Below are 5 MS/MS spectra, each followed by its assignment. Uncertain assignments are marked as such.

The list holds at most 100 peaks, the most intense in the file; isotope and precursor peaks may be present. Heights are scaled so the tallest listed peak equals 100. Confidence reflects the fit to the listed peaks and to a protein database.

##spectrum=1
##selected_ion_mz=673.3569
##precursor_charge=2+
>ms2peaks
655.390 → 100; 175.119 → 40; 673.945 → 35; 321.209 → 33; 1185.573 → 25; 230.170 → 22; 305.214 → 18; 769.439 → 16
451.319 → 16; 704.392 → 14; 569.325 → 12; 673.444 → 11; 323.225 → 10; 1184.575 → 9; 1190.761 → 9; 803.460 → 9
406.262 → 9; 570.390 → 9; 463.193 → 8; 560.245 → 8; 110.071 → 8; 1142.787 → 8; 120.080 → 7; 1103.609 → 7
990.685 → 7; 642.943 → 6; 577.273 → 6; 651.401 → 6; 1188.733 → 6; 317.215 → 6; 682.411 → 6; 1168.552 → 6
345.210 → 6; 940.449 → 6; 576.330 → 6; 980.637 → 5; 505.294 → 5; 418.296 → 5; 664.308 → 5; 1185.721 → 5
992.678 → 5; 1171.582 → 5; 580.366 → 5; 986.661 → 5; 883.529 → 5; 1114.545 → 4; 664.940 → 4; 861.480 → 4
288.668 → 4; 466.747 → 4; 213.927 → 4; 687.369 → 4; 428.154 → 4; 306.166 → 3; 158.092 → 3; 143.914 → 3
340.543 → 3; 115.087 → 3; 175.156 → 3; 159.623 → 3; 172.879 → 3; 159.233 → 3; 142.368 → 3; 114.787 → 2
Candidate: (+304.21)-TYISPW(+3.99)DR
Est. probability: 85%
Annotated peaks: y1 175.119, y4 577.273, y5 664.308, y7 940.449, b1 406.262, b2 569.325, b3 682.411, b4 769.439, b7 1171.582, y1-NH3 158.092, y3-NH3 463.193, y4-NH3 560.245, intact tag 305.214

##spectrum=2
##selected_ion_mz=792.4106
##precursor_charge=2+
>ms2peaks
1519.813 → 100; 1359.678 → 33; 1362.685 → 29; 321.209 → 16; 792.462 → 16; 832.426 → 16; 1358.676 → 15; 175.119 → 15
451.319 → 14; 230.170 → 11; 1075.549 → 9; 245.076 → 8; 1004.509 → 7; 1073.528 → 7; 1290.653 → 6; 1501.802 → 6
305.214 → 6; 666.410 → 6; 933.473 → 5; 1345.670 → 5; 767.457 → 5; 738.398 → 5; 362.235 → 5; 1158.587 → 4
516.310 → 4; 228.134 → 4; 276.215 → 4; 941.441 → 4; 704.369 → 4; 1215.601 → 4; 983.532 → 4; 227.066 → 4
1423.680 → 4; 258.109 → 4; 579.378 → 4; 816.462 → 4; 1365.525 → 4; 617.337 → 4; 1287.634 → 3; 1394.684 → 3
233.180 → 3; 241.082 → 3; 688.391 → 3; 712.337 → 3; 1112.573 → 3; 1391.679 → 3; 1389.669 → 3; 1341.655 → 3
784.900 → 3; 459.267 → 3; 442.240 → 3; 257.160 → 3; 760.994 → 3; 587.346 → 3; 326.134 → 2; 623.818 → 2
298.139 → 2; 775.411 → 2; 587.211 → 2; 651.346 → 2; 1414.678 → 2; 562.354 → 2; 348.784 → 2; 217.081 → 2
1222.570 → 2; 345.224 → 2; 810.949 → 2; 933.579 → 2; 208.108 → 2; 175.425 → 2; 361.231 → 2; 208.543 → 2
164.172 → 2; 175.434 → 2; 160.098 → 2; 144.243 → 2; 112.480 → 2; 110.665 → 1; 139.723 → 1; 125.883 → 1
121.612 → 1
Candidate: (+304.21)-GM(+15.99)AATGASGTNAVR
Est. probability: 99%
Annotated peaks: y1 175.119, y3 345.224, y4 459.267, y6 617.337, y7 704.369, y8 775.411, y9 832.426, y10 933.473, y11 1004.509, y12 1075.549, b1 362.235, b4 651.346, y2-NH3 257.160, y4-NH3 442.240, y13-CH4SO 1158.587, b3-CH4SO 516.310, b4-CH4SO 587.346, b5-CH4SO 688.391, b13-H2O 1391.679, intact tag 305.214

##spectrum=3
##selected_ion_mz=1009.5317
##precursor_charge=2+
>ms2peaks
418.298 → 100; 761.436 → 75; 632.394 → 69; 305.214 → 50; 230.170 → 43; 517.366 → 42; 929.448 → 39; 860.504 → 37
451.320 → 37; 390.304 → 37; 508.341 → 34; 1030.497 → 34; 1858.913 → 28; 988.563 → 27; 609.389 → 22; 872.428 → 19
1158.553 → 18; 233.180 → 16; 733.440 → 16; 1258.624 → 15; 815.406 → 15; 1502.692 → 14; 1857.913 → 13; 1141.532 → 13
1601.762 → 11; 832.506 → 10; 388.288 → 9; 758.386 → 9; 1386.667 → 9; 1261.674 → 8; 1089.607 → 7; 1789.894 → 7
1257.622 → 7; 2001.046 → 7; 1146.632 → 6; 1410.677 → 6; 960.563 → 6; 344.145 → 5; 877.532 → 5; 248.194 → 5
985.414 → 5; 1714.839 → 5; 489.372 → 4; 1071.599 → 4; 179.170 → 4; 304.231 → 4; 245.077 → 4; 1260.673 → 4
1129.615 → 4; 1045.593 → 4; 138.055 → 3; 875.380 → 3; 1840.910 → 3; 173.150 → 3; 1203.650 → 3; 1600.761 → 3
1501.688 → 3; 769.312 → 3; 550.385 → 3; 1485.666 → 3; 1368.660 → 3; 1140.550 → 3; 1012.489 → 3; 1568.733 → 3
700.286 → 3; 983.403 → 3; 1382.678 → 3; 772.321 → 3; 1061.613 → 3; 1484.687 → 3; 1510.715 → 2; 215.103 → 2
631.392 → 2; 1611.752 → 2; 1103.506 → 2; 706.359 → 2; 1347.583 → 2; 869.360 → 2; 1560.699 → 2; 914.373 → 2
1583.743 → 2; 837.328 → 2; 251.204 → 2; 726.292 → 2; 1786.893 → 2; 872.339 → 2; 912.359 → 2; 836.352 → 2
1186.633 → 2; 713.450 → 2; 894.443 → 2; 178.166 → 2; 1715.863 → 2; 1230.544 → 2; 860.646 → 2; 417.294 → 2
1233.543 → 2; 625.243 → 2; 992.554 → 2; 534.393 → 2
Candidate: [+304.2071]-LVDEVQTGGGC[+45.9877]TGK[+304.2071]
Est. probability: 90%
Annotated peaks: y1 451.320, y2 508.341, y3 609.389, y4 758.386, y5 815.406, y6 872.428, y7 929.448, y8 1030.497, y9 1158.553, y10 1257.622, y11 1386.667, y12 1501.688, y13 1600.761, b1 418.298, b2 517.366, b3 632.394, b4 761.436, b5 860.504, b6 988.563, b7 1089.607, b8 1146.632, b9 1203.650, b10 1260.673, b12 1510.715, y8-H2O 1012.489, y9-H2O 1140.550, y9-NH3 1141.532, y11-H2O 1368.660, y13-NH3 1583.743, b7-H2O 1071.599, b8-NH3 1129.615, b9-NH3 1186.633, a1 390.304, a2 489.372, a4 733.440, a5 832.506, a6 960.563, a7 1061.613, int. VD 215.103, int. DE 245.077, int. VDE 344.145, intact tag 305.214

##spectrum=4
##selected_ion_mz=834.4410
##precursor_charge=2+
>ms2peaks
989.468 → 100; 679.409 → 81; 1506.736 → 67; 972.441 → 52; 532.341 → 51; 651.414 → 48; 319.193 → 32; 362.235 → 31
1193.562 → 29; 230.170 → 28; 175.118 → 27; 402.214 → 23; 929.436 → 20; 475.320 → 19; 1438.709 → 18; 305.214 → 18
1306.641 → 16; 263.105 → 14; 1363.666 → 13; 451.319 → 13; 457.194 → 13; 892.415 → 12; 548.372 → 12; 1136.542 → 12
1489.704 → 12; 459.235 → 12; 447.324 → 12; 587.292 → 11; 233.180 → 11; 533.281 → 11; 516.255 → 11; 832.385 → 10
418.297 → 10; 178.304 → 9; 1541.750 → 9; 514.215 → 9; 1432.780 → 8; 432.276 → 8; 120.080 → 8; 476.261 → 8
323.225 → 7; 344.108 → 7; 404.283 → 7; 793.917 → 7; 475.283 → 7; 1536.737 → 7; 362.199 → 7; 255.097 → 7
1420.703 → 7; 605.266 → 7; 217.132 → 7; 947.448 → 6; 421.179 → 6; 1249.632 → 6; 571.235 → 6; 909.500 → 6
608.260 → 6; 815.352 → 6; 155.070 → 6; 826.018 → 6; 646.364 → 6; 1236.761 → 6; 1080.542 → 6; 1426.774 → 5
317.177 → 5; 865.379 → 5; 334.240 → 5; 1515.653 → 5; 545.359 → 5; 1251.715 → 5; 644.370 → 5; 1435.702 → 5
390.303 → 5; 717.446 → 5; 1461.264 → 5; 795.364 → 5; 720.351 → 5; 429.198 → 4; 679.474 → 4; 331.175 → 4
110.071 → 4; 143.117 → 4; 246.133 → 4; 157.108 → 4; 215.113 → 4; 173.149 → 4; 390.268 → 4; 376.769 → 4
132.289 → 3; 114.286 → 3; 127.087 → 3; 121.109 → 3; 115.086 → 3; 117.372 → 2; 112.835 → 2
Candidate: [+304.2071]-GLGFPPC[+45.9877]LGGPFR
Est. probability: 90%
Annotated peaks: y1 175.118, y4 476.261, y5 533.281, y6 646.364, y7 795.364, y8 892.415, y9 989.468, y10 1136.542, y11 1193.562, y12 1306.641, b1 362.235, b2 475.320, b3 532.341, b4 679.409, b10 1249.632, y1-H2O 157.108, y3-NH3 402.214, y4-NH3 459.235, y5-NH3 516.255, y9-NH3 972.441, a1 334.240, a2 447.324, a4 651.414, int. PPC[+45.9877] 344.108, int. PPC[+45.9877]L 457.194, int. PPC[+45.9877]LG 514.215, int. PPC[+45.9877]LGG 571.235, imm F 120.080, intact tag 305.214

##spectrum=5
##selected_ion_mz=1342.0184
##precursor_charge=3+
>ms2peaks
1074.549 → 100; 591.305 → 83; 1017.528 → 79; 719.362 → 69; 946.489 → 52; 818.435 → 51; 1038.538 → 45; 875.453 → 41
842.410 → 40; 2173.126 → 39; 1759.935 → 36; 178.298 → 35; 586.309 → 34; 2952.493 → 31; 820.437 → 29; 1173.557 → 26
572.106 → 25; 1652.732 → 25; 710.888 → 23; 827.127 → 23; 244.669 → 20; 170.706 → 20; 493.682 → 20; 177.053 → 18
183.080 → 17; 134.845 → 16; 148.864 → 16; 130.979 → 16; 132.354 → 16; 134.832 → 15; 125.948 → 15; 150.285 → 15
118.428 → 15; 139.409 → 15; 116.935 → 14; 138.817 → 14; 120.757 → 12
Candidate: (+304.21)-GNDGAVGAAGPP(+15.99)GPTGPTGPP(+15.99)GFP(+15.99)GAVGAK(+304.21)GEAGP(+15.99)QGAR
Est. probability: 10%
Close rivals: (+304.21)-GNDGAVGAAGPP(+15.99)GPTGPTGP(+15.99)P(+15.99)GFP(+15.99)GAVGAK(+304.21)GEAGPQGAR, probability 10%; (+304.21)-GNDGAVGAAGPP(+15.99)GP(+15.99)TGPTGPP(+15.99)GFP(+15.99)GAVGAK(+304.21)GEAGPQGAR, probability 5%; (+304.21)-GNDGAVGAAGPP(+15.99)GPTGP(+15.99)TGPP(+15.99)GFP(+15.99)GAVGAK(+304.21)GEAGPQGAR, probability 5%
Same sequence; the site is what is uncertain.
Annotated peaks (best match): y19²⁺ 1038.538, y20 2173.126, b3 591.305, b5 719.362, b6 818.435, b7 875.453, b8 946.489, b9 1017.528, b10 1074.549

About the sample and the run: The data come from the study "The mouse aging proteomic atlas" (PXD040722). Organism: Mus musculus. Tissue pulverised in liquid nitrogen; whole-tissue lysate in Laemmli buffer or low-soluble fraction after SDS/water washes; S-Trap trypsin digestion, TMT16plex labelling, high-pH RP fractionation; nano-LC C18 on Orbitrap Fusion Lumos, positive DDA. For digestion, trypsin was used. Instrument | Orbitrap Fusion Lumos.